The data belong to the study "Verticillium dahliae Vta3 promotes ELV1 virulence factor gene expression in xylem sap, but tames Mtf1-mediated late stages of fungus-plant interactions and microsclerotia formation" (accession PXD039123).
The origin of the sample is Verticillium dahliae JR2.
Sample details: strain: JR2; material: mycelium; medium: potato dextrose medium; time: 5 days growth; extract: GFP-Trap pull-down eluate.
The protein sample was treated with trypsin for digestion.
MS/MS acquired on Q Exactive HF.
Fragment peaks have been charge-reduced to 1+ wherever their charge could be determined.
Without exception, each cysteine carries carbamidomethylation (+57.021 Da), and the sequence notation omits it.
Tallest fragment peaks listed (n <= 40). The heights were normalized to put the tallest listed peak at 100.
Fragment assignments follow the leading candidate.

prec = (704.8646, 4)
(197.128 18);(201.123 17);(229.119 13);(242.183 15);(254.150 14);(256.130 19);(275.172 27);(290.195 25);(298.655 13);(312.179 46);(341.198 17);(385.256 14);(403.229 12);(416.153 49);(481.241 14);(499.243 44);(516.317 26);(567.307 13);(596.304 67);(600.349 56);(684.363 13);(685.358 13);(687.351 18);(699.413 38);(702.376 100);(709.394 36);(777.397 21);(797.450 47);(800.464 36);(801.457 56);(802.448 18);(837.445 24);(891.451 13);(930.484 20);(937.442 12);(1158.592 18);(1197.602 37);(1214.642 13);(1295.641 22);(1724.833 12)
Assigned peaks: y3 +GAK (275.172); y4 +Q (403.229); y5 +L (516.317); y7 +GE (702.376); y8 +V (801.457); y9 +E (930.484); y11 +DL (1158.592); y12 +H (1295.641); b5 (499.243); b6 +P (596.304); b6^2 (298.655); b7 +I (709.394); b8 +Q (837.445); y2-17 (201.123); y7-18 (684.363); y7-17 (685.358); b5-18 (481.241); internal ID (229.119)
Potential peptides:
1. ASKPDPIQIDSQIQHDLEVGELQGAK	90%
PTMs: none
Chemical formula: C121H198N34O43
Error: -2.1 ppm
Bond coverage: 12 of 25
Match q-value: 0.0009
Neutral mass: 2815.429 Da
Order not fixed by the main ion series: A1-D5, I9-Q14, D16-L17, G20-E21, G24-K26